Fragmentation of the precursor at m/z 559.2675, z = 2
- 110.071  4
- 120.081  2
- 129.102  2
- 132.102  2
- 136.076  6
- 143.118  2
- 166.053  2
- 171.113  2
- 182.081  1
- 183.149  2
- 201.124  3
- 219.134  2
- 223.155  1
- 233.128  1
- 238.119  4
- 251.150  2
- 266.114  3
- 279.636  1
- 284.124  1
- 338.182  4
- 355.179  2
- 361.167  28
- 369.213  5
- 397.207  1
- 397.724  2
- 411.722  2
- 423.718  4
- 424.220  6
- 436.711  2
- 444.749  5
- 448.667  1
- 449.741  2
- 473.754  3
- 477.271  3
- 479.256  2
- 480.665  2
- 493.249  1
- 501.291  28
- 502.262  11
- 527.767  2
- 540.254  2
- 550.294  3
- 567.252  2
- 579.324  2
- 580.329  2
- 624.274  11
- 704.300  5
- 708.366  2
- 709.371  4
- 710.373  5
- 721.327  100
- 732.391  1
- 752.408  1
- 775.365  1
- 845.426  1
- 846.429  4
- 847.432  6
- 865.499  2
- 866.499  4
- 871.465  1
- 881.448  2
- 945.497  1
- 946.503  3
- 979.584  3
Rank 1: [-17.0265]-QTALPGNDRY (confidence 0.99)
Formula: C48H72N14O17
Intensity explained: 52%
Backbone bonds with an ion: 6 of 9
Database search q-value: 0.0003
Fragment annotation: [(136.076, "Y immonium"), (182.081, "y(1)"), (266.114, "b(3)-H2O"), (284.124, "b(3)"), (338.182, "y(2)"), (361.167, "y(6) 2+"), (369.213, "a(4)"), (397.207, "b(4)"), (540.254, "int(PGNDR)"), (567.252, "y(4)"), (624.274, "y(5)"), (704.300, "y(6)-NH3"), (721.327, "y(6)")]

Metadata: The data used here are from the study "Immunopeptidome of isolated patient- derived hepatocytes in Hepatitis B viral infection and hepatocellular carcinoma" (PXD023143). Sample species: Homo sapiens. Sample conditions: extract: HLA-I bound peptides (immunoprecipitation). Undigested sample; no protease applied. The peptide ions were fragmented by HCD; the mass spectrometer was Orbitrap Fusion Lumos.